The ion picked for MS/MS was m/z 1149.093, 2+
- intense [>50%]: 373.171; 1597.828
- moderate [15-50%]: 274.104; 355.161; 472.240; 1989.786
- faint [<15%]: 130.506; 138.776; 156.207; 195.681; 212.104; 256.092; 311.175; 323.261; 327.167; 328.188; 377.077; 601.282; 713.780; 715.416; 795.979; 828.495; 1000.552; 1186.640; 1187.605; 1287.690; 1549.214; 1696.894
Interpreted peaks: 715.416 y7; 828.495 y8; 1000.552 y10; 1186.640 y11; 1287.690 y12; 1597.828 y15; 1696.894 y16; 274.104 b2; 373.171 b3; 472.240 b4; 601.282 b5; 256.092 b2-H2O; 355.161 b3-H2O; 212.104 int(PN); 311.175 int(VPN); 328.188 int(VVE)
Best candidate: [Carbamyl]-ETVVEVPNVTWGDIGGLQNVK
Est. probability: 90%
Lower-ranked matches: none
Chemical formula: C101H161N27O34; Monoisotopic mass: 2296.1699 Da; Explained intensity: 85%; Backbone bonds with an ion: 10 of 20; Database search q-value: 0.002

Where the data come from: The study's record names Spodoptera frugiperda and Trichoplusia ni. Conditions of this sample: strain: High Five; material: cells; extract: tryptic peptides, high pH reversed-phase prefractionated; method: MaxQuant Andromeda peak list, HCD FTMS. Digested with trypsin. Fragment peaks have been charge-reduced to 1+ wherever their charge could be determined.